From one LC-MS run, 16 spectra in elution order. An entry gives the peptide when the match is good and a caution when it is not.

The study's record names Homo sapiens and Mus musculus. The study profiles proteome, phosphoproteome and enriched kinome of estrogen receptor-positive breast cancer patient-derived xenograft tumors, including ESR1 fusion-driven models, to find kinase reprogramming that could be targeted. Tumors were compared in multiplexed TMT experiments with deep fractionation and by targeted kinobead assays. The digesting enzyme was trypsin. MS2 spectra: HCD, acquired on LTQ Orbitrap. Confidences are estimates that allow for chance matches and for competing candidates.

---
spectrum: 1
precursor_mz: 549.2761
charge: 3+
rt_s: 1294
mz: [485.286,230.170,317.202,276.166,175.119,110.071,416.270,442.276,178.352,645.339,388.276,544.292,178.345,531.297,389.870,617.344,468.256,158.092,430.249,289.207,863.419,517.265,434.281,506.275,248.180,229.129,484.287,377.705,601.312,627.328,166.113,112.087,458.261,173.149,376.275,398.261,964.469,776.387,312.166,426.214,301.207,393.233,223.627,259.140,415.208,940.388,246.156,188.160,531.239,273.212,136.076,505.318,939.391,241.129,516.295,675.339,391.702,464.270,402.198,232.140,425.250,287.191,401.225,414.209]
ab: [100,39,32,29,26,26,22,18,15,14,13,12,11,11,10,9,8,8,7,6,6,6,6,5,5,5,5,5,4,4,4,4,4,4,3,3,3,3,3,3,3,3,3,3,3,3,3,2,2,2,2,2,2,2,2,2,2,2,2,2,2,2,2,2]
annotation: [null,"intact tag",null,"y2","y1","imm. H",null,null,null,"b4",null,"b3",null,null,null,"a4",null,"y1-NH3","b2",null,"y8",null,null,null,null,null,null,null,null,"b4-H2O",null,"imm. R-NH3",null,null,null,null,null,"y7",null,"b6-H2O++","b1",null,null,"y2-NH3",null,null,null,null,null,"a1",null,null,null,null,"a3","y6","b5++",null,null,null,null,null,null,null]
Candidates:
  (+229.16)-AENTHSTGQVDTR via the M+1 peak	confident
Cleavages seen: 9 of 12
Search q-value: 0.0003
Neutral mass: 1644.806 Da (M+1 peak)

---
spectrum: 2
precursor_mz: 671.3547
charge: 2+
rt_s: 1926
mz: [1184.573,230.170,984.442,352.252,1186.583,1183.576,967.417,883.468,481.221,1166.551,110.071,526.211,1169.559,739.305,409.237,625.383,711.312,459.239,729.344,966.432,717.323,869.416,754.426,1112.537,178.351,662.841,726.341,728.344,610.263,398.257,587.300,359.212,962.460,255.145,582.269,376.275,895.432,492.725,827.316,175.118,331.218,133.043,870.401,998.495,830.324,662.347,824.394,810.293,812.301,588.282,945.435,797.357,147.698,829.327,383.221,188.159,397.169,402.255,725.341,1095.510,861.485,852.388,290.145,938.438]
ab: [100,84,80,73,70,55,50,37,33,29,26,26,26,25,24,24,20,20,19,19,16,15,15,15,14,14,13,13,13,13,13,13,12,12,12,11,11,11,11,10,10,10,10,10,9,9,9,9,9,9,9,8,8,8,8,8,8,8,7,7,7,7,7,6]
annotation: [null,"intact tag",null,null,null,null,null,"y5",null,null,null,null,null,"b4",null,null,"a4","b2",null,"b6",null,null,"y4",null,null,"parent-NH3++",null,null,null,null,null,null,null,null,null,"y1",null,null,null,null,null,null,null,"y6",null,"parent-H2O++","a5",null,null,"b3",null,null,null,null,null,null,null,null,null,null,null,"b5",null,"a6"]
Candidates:
  (+229.16)-NDEELNK(+229.16) and a sodium ion in place of a proton (+21.982 Da), position not fixed by the fragments	tentative
Neutral mass: 1340.695 Da

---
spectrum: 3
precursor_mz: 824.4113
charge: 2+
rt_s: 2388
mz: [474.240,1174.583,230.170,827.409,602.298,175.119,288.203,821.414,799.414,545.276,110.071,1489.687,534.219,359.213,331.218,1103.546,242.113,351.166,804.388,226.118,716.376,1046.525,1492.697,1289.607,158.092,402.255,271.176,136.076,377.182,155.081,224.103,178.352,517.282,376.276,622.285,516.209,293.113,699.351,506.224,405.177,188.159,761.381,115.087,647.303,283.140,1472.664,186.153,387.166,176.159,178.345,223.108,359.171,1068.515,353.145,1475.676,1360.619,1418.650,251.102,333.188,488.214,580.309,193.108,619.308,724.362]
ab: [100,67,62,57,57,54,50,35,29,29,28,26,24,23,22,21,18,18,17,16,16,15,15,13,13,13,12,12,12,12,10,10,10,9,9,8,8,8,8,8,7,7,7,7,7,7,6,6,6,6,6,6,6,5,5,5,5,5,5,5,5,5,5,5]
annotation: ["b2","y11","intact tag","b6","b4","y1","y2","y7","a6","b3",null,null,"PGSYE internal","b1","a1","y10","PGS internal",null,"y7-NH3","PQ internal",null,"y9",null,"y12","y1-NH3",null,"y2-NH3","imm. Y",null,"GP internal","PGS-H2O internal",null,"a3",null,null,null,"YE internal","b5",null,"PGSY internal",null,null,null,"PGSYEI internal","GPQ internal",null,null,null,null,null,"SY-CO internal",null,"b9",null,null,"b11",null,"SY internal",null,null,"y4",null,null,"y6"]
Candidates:
  (+229.16)-EDAGPQPGSYEIR	confident
Cleavages seen: 10 of 12
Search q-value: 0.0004
Protein: Heme-binding protein 2 (HEBP2, Q9Y5Z4)
Neutral mass: 1646.808 Da
Peptide ends: one end was not made by the enzyme

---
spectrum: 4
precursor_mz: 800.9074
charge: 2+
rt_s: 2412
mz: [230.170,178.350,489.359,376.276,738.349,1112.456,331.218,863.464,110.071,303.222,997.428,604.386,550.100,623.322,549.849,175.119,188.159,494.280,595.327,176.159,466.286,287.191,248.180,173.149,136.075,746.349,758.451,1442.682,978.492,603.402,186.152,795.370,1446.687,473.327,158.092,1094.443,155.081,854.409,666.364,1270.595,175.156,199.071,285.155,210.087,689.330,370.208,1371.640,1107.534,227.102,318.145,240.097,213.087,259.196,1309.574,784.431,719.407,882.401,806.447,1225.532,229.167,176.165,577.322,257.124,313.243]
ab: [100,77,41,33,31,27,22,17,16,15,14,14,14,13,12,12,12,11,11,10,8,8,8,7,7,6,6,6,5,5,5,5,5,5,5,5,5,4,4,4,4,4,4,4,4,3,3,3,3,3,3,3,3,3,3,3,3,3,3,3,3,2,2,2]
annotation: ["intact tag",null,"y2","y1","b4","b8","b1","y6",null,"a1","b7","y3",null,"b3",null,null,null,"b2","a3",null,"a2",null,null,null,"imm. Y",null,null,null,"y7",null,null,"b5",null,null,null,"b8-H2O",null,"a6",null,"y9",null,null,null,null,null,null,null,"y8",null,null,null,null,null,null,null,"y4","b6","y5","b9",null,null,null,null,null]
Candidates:
  (+229.16)-TYEDGSDDLK(+229.16)	confident
Cleavages seen: 9 of 9
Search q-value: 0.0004
Neutral mass: 1599.800 Da
Peptide ends: one end was not made by the enzyme

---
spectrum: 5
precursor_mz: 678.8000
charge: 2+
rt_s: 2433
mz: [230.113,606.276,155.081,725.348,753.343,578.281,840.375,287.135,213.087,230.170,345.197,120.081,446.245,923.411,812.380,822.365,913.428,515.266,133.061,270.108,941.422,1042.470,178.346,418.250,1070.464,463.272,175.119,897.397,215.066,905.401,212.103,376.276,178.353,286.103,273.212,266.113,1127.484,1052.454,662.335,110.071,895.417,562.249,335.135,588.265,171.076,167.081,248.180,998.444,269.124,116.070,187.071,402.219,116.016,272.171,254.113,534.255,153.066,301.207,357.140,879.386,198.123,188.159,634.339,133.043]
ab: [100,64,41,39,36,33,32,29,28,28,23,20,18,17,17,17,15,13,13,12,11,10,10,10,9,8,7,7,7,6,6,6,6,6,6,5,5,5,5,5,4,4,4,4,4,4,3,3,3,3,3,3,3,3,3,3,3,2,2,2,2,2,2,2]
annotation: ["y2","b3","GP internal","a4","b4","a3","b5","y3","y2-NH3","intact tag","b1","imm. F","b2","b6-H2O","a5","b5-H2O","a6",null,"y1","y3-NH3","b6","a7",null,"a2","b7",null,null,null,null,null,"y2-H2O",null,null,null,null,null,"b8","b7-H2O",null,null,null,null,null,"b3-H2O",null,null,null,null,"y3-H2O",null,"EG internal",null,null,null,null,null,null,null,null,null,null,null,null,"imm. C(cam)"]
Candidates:
  (+229.16)-DTC(+57.02)FSTEGPN	confident
Cleavages seen: 9 of 9
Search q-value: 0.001
Protein: Albumin (Alb, P07724)
Neutral mass: 1355.585 Da
Peptide ends: one end was not made by the enzyme

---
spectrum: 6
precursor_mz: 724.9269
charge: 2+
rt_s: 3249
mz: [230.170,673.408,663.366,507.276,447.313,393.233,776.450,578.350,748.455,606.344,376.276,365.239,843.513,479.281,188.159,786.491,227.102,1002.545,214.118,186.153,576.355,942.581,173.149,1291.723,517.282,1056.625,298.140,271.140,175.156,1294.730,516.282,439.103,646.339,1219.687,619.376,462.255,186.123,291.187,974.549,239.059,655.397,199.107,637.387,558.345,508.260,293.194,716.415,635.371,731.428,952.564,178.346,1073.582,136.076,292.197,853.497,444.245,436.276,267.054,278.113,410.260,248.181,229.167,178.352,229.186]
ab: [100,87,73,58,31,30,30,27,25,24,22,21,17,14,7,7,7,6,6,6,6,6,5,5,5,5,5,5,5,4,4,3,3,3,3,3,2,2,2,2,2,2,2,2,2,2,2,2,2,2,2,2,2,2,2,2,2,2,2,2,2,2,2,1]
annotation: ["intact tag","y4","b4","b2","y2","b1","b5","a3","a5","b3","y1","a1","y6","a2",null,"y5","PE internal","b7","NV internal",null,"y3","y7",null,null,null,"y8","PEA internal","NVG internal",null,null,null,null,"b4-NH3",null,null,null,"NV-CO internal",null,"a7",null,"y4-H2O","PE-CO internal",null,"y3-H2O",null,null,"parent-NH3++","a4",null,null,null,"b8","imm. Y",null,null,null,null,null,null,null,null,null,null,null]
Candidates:
  (+229.16)-YNVGLPEAK(+229.16)	confident
Cleavages seen: 8 of 8
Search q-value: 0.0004
Protein: Integrin alpha-2 (ITGA2, P17301)
Neutral mass: 1447.839 Da
Peptide ends: one end was not made by the enzyme

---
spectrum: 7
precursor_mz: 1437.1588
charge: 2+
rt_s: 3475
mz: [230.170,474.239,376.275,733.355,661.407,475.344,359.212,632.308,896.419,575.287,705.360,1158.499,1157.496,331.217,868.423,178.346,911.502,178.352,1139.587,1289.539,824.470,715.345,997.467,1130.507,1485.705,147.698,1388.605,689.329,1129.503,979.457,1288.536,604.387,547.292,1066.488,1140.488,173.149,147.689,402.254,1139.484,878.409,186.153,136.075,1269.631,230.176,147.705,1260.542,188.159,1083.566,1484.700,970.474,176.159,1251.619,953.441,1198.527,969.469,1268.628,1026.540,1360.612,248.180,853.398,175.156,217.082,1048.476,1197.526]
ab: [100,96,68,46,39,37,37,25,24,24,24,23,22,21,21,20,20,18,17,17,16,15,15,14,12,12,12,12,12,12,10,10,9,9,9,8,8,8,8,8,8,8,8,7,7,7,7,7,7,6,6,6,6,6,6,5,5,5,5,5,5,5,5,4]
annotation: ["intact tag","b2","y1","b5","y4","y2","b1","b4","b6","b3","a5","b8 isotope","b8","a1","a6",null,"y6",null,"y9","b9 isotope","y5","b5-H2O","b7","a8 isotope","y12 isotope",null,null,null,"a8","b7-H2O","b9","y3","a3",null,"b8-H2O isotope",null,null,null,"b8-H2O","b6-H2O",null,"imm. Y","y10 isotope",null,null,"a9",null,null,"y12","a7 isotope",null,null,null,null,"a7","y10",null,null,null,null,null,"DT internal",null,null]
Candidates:
  (+229.16)-EDTGTYTC(+57.02)MVSEEGGNSYGEVK(+229.16) via the M+2 peak	confident
Cleavages seen: 18 of 21
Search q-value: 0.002
Protein: Junctional adhesion molecule A (F11R, Q9Y624)
Neutral mass: 2872.303 Da (M+2 peak)

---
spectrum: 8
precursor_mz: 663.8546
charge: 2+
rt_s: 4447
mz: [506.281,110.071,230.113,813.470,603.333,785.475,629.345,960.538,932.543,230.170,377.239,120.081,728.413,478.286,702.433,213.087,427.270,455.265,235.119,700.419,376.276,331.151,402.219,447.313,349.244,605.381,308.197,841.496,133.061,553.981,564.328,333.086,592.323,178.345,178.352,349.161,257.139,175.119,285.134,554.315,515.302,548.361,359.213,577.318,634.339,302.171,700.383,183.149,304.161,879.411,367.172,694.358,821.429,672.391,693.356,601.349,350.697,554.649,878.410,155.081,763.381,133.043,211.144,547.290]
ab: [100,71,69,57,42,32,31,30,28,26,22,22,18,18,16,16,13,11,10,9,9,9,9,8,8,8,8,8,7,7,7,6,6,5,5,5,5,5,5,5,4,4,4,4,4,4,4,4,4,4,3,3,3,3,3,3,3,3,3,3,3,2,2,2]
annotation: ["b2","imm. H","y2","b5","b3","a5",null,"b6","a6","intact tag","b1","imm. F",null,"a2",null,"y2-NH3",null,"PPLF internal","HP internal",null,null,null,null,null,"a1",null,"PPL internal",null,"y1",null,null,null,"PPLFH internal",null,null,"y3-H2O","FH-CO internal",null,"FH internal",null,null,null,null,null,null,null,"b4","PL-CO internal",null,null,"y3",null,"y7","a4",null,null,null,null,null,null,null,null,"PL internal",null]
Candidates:
  (+229.16)-FEPPLFHPN	confident
Cleavages seen: 8 of 8
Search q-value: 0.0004
Neutral mass: 1325.695 Da
Peptide ends: one end was not made by the enzyme

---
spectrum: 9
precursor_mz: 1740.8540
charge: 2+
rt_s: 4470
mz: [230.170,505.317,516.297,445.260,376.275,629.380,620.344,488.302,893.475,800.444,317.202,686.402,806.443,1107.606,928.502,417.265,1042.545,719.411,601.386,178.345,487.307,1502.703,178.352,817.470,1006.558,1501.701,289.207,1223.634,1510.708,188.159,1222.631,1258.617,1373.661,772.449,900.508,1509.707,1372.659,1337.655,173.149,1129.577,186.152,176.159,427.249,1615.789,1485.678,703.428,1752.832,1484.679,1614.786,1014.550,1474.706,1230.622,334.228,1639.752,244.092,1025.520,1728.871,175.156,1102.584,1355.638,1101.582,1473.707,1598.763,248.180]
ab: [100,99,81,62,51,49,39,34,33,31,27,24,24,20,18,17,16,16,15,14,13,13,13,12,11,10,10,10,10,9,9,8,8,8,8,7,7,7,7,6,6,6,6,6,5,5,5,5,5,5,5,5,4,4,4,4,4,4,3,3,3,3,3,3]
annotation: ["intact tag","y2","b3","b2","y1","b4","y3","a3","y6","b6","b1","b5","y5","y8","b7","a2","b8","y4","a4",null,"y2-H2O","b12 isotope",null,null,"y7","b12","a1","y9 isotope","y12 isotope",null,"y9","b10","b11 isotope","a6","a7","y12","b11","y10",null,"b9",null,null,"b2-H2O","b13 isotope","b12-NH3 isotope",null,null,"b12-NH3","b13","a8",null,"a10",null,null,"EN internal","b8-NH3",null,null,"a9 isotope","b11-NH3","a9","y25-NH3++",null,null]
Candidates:
  (+229.16)-SQALGNQNSENEILLEGDDDTLSSVDEK(+229.16) via the M+2 peak	fairly confident
  (+229.16)-SQALGNQNSEN(+0.98)EILLEGDDDTLSSVDEK(+229.16) via the M+1 peak	doubtful
Deamidation and a 13C precursor both add about 1 Da.
Cleavages seen: 24 of 27
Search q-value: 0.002
Protein: Lipopolysaccharide-responsive and beige-like anchor protein (LRBA, P50851)
Neutral mass: 3479.693 Da (M+2 peak)

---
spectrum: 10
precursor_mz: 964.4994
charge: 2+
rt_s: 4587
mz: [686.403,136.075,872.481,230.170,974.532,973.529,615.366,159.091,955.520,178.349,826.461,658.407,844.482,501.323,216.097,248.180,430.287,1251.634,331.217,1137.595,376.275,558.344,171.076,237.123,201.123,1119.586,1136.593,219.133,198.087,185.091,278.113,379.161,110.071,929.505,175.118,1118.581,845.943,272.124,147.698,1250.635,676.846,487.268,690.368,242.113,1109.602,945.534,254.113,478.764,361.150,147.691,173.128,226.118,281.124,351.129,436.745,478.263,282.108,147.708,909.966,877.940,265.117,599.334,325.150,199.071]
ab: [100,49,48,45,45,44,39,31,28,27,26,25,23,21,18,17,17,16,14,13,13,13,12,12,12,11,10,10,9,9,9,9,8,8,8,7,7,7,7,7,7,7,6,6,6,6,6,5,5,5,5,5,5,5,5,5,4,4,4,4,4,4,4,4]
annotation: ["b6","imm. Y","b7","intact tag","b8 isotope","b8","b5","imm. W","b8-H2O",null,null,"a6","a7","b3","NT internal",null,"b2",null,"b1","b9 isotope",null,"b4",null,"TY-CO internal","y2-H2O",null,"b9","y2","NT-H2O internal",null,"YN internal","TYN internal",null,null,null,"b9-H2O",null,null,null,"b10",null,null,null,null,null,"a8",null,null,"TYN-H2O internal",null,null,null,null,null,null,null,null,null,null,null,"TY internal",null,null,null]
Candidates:
  (+229.16)-TVAGGAWTYNTTSAVTV	confident
Cleavages seen: 11 of 16
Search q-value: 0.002
Neutral mass: 1926.984 Da
Peptide ends: one end was not made by the enzyme

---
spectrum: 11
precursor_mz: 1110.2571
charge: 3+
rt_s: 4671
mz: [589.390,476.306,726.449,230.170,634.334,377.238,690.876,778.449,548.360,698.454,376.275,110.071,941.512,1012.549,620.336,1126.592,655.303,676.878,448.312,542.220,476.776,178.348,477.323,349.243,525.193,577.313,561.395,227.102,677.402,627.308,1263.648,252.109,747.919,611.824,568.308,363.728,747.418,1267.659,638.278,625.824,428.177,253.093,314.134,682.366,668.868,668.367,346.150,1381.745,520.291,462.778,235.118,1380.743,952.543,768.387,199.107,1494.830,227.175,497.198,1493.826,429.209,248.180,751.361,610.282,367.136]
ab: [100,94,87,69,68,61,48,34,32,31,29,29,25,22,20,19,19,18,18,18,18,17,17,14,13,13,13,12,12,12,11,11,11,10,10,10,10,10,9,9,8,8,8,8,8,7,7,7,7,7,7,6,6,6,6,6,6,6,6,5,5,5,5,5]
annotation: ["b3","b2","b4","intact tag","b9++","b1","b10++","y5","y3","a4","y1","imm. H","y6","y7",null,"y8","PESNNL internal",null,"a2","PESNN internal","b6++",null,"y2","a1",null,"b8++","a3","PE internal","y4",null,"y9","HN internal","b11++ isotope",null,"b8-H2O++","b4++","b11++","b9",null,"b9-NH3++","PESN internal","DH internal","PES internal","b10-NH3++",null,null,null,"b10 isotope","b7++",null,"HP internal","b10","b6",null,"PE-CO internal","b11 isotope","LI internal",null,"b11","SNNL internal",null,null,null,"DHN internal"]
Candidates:
  (+229.16)-FVIHPESNNLIIIETDHNAYTEATK(+229.16) via the M+1 peak	confident
Cleavages seen: 19 of 24
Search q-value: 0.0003
Neutral mass: 3327.749 Da (M+1 peak)

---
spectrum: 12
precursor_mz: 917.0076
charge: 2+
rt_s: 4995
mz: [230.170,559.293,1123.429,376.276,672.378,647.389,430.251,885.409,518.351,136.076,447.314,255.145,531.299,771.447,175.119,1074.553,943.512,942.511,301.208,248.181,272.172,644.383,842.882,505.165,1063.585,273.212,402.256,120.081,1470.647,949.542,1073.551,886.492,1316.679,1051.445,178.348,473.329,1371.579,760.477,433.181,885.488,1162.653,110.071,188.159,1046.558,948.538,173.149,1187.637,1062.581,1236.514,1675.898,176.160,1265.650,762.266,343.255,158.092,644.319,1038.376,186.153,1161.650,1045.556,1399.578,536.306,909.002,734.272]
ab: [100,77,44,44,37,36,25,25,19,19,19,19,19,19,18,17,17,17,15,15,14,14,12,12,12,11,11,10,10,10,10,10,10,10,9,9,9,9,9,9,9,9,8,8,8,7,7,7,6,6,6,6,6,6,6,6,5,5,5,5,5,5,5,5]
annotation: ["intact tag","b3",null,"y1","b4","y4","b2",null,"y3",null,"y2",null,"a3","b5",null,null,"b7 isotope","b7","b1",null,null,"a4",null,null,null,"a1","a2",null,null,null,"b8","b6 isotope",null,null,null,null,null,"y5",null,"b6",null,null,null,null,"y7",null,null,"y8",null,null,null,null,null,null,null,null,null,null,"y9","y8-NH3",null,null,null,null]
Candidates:
  (+229.16)-AEEIVNGMIEAAK(+229.16)	confident
Cleavages seen: 12 of 12
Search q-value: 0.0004
Protein: Alanine--tRNA ligase, cytoplasmic (Aars1, Q8BGQ7)
Neutral mass: 1832.001 Da

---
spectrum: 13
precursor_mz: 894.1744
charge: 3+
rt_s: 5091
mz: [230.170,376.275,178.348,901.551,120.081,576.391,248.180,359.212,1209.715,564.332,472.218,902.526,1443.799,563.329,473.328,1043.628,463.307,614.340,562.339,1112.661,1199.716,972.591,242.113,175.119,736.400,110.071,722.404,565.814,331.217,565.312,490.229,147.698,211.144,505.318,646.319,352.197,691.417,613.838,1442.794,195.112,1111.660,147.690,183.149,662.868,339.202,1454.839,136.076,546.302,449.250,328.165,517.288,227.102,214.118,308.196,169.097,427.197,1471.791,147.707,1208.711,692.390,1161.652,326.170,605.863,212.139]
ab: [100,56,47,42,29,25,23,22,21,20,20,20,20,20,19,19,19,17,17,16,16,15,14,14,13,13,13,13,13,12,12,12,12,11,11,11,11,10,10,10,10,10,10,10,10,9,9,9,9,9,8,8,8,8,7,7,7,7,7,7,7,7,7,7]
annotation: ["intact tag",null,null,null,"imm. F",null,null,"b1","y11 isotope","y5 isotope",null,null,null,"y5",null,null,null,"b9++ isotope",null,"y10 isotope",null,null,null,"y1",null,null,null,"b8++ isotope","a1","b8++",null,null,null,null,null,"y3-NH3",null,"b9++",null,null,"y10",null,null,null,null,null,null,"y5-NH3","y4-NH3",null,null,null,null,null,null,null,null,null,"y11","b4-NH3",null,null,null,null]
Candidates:
  (+229.16)-EPPRPEPPPPFPPLPLQPPPPR via the M+2 peak	fairly confident
Cleavages seen: 7 of 21
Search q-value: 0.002
Protein: Ubinuclein-2 (UBN2, Q6ZU65)
Neutral mass: 2679.501 Da (M+2 peak)

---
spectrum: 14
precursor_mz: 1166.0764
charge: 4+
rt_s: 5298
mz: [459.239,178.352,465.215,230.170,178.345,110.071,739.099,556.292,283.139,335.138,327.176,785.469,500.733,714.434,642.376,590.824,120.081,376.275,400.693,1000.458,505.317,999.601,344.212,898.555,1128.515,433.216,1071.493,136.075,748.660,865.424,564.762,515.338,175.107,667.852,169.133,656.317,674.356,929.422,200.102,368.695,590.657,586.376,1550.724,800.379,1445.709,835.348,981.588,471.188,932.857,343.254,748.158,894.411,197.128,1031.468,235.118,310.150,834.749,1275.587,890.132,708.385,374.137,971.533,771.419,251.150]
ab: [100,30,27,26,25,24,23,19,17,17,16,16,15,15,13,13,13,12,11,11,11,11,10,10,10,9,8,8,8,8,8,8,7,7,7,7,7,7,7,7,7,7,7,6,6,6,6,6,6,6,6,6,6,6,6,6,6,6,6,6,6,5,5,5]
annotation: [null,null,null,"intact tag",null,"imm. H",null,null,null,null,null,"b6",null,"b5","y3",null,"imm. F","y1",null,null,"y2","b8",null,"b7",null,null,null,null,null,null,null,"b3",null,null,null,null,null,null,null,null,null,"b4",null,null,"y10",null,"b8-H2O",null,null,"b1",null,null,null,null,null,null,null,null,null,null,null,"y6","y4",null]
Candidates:
  (+229.16)-LTAAQALTHPFFEPFRDPEEETEAQQPFDDSLEHEK(+229.16) via the M+3 peak	fairly confident
Cleavages seen: 13 of 35
Protein: Mitogen-activated protein kinase 13 (MAPK13, O15264)
Neutral mass: 4660.276 Da (M+3 peak)

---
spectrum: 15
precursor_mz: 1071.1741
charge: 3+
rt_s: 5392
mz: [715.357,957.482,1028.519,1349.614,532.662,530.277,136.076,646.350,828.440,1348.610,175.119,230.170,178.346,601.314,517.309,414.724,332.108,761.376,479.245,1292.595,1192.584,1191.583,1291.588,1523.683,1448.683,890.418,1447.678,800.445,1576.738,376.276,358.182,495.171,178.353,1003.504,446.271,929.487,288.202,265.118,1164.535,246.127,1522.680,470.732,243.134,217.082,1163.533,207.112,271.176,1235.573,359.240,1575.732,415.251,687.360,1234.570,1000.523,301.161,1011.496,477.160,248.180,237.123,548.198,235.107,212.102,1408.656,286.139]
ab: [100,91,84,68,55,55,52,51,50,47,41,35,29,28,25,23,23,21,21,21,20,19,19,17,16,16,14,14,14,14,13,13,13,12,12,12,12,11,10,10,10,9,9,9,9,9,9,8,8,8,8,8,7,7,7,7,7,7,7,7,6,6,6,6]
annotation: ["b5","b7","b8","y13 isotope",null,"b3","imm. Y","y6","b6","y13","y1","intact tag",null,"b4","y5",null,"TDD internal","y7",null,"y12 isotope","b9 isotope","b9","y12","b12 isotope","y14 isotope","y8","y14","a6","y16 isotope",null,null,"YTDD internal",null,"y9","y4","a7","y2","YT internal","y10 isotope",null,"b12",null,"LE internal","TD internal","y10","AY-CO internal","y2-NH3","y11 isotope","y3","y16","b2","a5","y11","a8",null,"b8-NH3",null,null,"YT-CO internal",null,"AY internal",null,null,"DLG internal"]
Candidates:
  (+229.16)-GQDANLEAYTDDLGAVGGAC(+57.02)LEDEASALR via the M+1 peak	confident
Cleavages seen: 24 of 28
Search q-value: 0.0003
Protein: WD repeat domain phosphoinositide-interacting protein 2 (Wipi2, Q80W47)
Neutral mass: 3210.500 Da (M+1 peak)

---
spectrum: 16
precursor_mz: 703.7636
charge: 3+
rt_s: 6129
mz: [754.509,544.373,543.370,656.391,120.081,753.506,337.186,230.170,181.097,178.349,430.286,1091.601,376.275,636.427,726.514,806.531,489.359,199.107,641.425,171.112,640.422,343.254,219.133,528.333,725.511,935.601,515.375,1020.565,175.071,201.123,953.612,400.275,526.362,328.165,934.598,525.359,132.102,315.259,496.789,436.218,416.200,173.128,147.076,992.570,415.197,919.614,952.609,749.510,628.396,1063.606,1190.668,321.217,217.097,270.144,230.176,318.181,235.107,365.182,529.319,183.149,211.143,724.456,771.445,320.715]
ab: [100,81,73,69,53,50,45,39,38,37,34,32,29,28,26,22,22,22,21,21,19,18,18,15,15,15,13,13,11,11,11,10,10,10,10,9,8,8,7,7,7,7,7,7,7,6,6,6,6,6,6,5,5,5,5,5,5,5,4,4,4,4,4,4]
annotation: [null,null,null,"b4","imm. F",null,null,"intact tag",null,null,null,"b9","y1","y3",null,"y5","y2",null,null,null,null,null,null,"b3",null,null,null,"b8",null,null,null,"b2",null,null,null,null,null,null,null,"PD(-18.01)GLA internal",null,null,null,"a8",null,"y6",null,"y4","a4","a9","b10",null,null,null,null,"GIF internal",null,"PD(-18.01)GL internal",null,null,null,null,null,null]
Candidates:
  (+229.16)-AVQQPD(-18.01)GLAVLGIFLK(+229.16)	fairly confident
Cleavages seen: 11 of 15
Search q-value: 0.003
Neutral mass: 2108.269 Da